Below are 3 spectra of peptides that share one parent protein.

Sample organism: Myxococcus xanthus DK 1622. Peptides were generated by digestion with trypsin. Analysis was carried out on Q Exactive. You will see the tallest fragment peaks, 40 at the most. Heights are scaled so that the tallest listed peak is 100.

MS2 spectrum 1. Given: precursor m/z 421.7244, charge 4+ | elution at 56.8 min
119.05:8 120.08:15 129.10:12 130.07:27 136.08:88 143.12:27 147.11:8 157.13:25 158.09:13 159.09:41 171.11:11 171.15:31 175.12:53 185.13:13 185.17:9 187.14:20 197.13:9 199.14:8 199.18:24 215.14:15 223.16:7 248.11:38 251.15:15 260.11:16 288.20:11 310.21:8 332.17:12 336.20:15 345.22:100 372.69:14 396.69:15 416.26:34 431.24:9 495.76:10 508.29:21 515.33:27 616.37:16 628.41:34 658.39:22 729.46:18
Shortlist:
* VVHLFHQEWYGIR [99%]
Labelled peaks:
120.08: immonium F
136.08: immonium Y
143.12: int(GI-CO)
158.09: y(1)-NH3+
159.09: immonium W
171.11: int(GI)
171.15: a(2)+
175.12: y(1)+
199.14: b(2)+
223.16: int(HL-CO)
251.15: int(HL)
288.20: y(2)+
336.20: b(3)+
345.22: y(3)+
431.24: b(7)++
495.76: b(8)++
508.29: y(4)+

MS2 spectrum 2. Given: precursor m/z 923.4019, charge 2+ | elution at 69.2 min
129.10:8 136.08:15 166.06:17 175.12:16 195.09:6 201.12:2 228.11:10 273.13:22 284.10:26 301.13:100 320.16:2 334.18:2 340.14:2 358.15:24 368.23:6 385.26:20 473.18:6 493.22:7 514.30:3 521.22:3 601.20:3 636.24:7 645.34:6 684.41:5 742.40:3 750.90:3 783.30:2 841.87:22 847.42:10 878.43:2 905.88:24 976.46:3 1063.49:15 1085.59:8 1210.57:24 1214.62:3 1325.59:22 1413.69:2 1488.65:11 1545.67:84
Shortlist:
* YHGYDFSEAMMEPLR [99%]
Labelled peaks:
136.08: immonium Y
175.12: y(1)+
195.09: int(HG)
273.13: a(2)+
301.13: b(2)+
340.14: b(3)-H2O+
358.15: b(3)+
368.23: y(3)-NH3+
385.26: y(3)+
473.18: int(HGYD)
493.22: a(4)+
514.30: y(4)+
521.22: b(4)+
636.24: b(5)+
645.34: y(5)+
783.30: b(6)+
841.87: y(14)++
847.42: y(7)+
976.46: y(8)+
1063.49: y(9)+
1210.57: y(10)+
1325.59: y(11)+
1488.65: y(12)+
1545.67: y(13)+

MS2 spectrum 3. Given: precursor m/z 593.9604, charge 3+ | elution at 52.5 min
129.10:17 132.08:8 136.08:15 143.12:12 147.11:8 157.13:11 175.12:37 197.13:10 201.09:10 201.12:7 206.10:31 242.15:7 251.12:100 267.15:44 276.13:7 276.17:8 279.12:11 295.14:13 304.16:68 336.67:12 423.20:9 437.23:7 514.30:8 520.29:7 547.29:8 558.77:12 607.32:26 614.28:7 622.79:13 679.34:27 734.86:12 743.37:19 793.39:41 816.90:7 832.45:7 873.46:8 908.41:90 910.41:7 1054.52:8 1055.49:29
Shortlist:
* FFQLQSVEEPRDER [99%]
Labelled peaks:
175.12: y(1)+
267.15: a(2)+
295.14: b(2)+
304.16: y(2)+
336.67: y(5)++
423.20: b(3)+
558.77: y(9)++
614.28: y(10)-NH3++
622.79: y(10)++
679.34: y(11)++
734.86: y(12)-NH3++
743.37: y(12)++
816.90: y(13)++
Probably mixed in: MFDGESMLTR, charge 2, m/z 593.77; its peaks: y(2)+ 276.17, b(2)+ 279.12, y(4)+ 520.29, y(5)+ 607.32, y(7)+ 793.39, y(8)+ 908.41, y(9)+ 1055.49

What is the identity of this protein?
Methyltransferase type 12 domain-containing protein (MXAN_4620, Q1D3I5).

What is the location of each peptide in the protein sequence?
YHGYDFSEAMMEPLR (141-155), FFQLQSVEEPRDER (279-292), VVHLFHQEWYGIR (408-420).

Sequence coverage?
6% of the protein: 42 of 724 residues.